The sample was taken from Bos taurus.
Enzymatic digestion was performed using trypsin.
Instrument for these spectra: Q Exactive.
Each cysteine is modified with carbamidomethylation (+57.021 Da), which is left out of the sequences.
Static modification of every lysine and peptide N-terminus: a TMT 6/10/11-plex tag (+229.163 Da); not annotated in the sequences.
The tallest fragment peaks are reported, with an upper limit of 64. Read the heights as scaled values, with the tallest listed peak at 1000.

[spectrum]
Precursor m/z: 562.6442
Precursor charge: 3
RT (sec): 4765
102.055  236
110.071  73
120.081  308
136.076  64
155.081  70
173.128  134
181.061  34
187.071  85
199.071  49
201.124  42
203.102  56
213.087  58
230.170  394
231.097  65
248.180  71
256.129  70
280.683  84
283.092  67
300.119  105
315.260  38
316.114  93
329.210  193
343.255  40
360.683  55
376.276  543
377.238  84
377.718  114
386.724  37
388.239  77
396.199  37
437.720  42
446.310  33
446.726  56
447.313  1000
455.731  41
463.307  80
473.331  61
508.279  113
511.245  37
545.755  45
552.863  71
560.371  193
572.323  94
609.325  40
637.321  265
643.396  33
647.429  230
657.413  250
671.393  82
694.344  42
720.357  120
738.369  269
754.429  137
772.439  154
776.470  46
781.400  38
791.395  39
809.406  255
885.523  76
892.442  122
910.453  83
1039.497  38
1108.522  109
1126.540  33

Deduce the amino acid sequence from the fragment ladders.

Precursor at m/z 562.6442 and 3+, hence neutral mass 1684.911 Da.

The y ladder begins at 19.018 (water plus a proton) and is read from the C-terminus:
y1 376.276: +357.258 = K(+229.16)
y2 447.313: +71.037 = A
y4 647.429: +200.116 = a gap (could be L/I + S, or T + V, in either order)
y5 776.470: +129.041 = E
Difference between MH+ and the last y ion: 909.45 = a gap (residues unknown)

Beginning at a proton (1.007), read the b ions from the N-terminus:
b1 377.238: +376.231 = F with the terminal +229.16
b2 508.279: +131.041 = M
b3 637.321: +129.042 = E
b4 738.369: +101.048 = T
b5 809.406: +71.037 = A
b6 910.453: +101.047 = T
b7 1039.497: +129.044 = E

Sequence with mass gaps: FMETATE<200.116>AK.

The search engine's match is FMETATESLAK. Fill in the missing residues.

SL weighs 200.116, for the gap of 200.116.
The peptide's calculated mass is 1684.911 Da.

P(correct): 99%
Fragment matches:
immonium E	102.055
immonium F	120.081
int. SL-CO	173.128
int. SL	201.124
int. ET-CO	203.102
int. ET-H2O	213.087
whole tag	230.170
int. ET	231.097
y1	376.276
b1	377.238
y2	447.313
b2	508.279
a3	609.325
b3	637.321
y4	647.429
b4-H2O	720.357
b4	738.369
y5	776.470
b5-H2O	791.395
b5	809.406
b6-H2O	892.442
b6	910.453
b7	1039.497
b8-H2O	1108.522